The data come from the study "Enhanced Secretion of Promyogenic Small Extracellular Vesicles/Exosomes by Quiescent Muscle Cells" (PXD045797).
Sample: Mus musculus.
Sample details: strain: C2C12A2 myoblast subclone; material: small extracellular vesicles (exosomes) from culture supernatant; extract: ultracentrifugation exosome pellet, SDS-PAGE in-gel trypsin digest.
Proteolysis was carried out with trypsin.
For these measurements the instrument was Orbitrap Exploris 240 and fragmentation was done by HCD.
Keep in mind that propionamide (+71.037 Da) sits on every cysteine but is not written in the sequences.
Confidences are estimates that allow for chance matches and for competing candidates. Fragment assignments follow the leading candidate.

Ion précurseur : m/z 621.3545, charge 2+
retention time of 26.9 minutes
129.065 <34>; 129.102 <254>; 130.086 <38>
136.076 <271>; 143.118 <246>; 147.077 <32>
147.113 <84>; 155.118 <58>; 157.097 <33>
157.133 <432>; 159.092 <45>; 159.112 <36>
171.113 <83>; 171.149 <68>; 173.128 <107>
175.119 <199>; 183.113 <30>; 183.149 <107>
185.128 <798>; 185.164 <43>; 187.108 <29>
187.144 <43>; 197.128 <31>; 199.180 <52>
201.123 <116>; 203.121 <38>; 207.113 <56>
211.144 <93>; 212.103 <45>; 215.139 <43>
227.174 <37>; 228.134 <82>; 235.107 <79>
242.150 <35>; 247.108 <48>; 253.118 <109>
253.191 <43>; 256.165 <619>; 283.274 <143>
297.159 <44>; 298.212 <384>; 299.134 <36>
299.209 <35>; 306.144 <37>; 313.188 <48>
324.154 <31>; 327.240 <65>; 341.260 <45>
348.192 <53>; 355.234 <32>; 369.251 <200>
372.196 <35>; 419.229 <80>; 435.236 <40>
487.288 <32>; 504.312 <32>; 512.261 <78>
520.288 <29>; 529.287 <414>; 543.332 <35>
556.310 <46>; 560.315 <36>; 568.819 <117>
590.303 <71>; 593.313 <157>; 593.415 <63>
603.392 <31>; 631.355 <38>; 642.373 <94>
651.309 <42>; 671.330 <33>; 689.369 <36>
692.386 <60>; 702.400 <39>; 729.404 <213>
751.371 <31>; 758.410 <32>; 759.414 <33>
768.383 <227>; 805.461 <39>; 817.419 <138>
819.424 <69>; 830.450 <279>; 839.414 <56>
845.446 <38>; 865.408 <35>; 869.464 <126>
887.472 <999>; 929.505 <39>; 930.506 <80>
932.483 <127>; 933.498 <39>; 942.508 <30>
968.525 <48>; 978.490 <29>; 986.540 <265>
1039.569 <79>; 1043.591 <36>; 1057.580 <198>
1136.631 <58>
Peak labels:
y1 +R	175.119
y4 +PAW	529.287
y5 +I	642.373
y6 +S	729.404
y7 +T	830.450
y8 +G	887.472
y9 +V	986.540
y10 +A	1057.580
b2 +AL	185.128
b3 +A	256.165
b4 +V	355.234
y4-NH3	512.261
y8-H2O	869.464
y8-H2O²⁺	435.236
y9-H2O	968.525
y10-H2O	1039.569
y10-H2O²⁺	520.288
a2	157.133
a4	327.240
internal VG-CO	129.102
internal AV-CO	143.118
internal VG	157.097
internal AV	171.113
internal SI-CO	173.128
internal SI-H2O	183.113
internal IP-CO	183.149
internal SI	201.123
internal IP	211.144
internal AVG	228.134
Imm-W	159.092
ID: ALAVGTSIPAWR [near certain, 99%]
Elemental formula: C57H92N16O15 | Cleavages seen: 8 of 11 | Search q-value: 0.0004 | From protein: Protein FAM171A2 (Fam171a2, A2A699) | Position in protein: 243-254 | Organism: Mus musculus | Observed mass: 1240.694 Da
Likely interfering peptide: LHGGPQVQLVAESPWLK/3 at m/z 620.34, with y1 147.113, y4 543.332, b6 590.303, b7 689.369, y8 929.505